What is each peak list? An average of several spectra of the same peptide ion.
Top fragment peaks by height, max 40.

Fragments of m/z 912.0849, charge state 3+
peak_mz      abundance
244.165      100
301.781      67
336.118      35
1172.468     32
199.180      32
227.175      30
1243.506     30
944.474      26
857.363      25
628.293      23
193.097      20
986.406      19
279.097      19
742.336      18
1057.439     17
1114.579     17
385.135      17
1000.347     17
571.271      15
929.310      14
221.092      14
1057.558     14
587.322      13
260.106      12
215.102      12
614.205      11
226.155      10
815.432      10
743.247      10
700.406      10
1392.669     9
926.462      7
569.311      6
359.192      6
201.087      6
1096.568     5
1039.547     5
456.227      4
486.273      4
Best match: IIMQTLDELGYDVADAEDNGPDDPK
Estimated confidence: almost certain
Formula: C116H180N28O46S; Monoisotopic mass: 2733.2327 Da; Explained intensity: 83%; Backbone bonds with an ion: 19 of 24; Organism: Escherichia coli
Marked peaks:
- 193.097: internal-GY-CO
- 199.180: a2
- 201.087: internal-AE
- 215.102: internal-DV
- 221.092: internal-GY
- 226.155: y2-H2O
- 227.175: b2
- 244.165: y2
- 260.106: internal-MQ
- 279.097: internal-YD
- 336.118: internal-GYD
- 359.192: y3
- 385.135: internal-GPDD
- 486.273: b4
- 569.311: b5-H2O
- 571.271: y5
- 587.322: b5
- 628.293: y6
- 700.406: b6
- 742.336: y7
- 815.432: b7
- 857.363: y8
- 926.462: b8-H2O
- 944.474: b8
- 986.406: y9
- 1039.547: b9-H2O
- 1057.439: y10
- 1057.558: b9
- 1096.568: b10-H2O
- 1114.579: b10
- 1172.468: y11
- 1243.506: y12
- 1392.669: b12

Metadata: Origin (species): Escherichia coli. Fragmentation was done with HCD.